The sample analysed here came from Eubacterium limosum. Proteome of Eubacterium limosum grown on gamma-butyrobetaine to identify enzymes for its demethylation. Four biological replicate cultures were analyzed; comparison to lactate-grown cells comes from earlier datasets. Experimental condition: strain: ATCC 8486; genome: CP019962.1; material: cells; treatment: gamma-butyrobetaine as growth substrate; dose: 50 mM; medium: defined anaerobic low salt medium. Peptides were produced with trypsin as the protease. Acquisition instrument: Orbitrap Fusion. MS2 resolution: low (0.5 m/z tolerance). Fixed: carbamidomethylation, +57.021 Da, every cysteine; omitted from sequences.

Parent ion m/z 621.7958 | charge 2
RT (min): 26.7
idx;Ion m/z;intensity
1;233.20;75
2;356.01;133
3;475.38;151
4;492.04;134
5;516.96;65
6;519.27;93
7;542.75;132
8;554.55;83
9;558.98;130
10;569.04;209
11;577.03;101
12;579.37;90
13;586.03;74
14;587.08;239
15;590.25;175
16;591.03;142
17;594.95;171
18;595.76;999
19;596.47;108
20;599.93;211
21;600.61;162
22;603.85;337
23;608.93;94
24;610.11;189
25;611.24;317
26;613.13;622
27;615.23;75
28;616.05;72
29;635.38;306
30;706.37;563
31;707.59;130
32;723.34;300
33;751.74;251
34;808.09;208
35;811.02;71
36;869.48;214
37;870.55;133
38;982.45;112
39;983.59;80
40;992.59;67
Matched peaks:
475.38,y4
635.38,y5
706.37,y6
869.48,y7
982.45,y8
492.04,y8^2+
519.27,b4-H2O
590.25,b5-H2O
233.20,a2
613.13,p-H2O^2+
870.55,y7 M+1
Rank 1: EMLYACTNIK [secure]
Modifications: only the fixed ones
Calculated monoisotopic mass: 1241.5784 Da
Bond coverage: 5 of 9
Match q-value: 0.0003
Precursor neutral mass: 1241.577 Da
Residues the ladder does not order: E1-M2, T7-K10